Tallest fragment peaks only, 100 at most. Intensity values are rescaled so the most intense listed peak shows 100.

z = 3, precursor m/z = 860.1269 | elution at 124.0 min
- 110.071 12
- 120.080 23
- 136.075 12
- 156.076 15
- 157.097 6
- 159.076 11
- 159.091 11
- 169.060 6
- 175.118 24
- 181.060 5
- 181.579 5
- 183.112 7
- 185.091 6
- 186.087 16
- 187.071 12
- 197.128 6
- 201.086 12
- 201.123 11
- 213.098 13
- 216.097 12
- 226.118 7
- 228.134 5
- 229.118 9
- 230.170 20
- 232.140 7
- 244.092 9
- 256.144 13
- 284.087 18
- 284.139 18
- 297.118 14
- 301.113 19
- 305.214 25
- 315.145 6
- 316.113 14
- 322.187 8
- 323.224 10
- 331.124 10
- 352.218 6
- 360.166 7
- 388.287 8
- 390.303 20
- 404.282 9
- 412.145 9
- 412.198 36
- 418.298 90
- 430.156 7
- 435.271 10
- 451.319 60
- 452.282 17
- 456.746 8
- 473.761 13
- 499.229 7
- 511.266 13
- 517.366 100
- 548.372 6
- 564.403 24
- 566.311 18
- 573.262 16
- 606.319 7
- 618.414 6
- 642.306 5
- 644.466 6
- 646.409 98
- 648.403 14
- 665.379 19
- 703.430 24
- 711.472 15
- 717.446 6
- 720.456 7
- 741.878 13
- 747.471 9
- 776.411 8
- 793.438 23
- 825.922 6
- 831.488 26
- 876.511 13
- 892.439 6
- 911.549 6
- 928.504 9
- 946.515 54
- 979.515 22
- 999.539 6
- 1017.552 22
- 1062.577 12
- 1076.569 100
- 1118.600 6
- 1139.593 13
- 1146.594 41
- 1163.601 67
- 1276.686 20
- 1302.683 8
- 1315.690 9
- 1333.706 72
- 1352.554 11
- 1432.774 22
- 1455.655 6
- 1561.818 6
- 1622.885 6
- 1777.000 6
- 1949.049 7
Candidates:
- (tmtpro)-IVEGQDAEVGLSPWQVMLFR, probability 0.99
Molecular formula: C111[13C]7H185N27[15N]2O33S
Precursor mass error: +0.1 ppm
Explained intensity: 71%
Bonds covered: 19 of 19
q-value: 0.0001
Protein's organism: Bos taurus
Precursor neutral mass: 2577.359 Da
Peak labels:
y1: 175.12
y2: 322.19
y3: 435.27
y4: 566.31
y5: 665.38
y6: 793.44
y7: 979.52
y8: 1076.57
y9: 1163.60
y10: 1276.69
y11: 1333.71
y12: 1432.77
y13: 1561.82
b1: 418.30
b2: 517.37
b3: 646.41
b4: 703.43
b5: 831.49
b6: 946.52
b7: 1017.55
b8: 1146.59
b10: 1302.68
y6-NH3: 776.41
y11-H2O: 1315.69
b6-H2O: 928.50
b7-H2O: 999.54
a1: 390.30
a3: 618.41
a8: 1118.60
int(VG): 157.10
int(EG-CO): 159.08
int(EG-H2O): 169.06
int(LS-H2O): 183.11
int(SP): 185.09
int(GQ): 186.09
int(EG): 187.07
int(AE): 201.09
int(LS): 201.12
int(QD-CO): 216.10
int(QV): 228.13
int(VE): 229.12
int(QD): 244.09
int(PW-CO): 256.14
int(PW): 284.14
int(GQD): 301.11
int(WQ): 315.15
int(DAE): 316.11
int(PWQ): 412.20
int(EGQD): 430.16
int(SPWQ): 499.23
int(PWQV): 511.27
int(PWQVM): 642.31
imm F: 120.08
imm W: 159.09
intact tag: 305.21

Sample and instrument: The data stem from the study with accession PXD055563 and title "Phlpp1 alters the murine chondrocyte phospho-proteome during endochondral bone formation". The origin of the sample is Mus musculus. Sample conditions: material: chondrocytes; extract: total protein (unenriched); fraction: 10. Protease for the digest: trypsin. The data come from Orbitrap Fusion Lumos.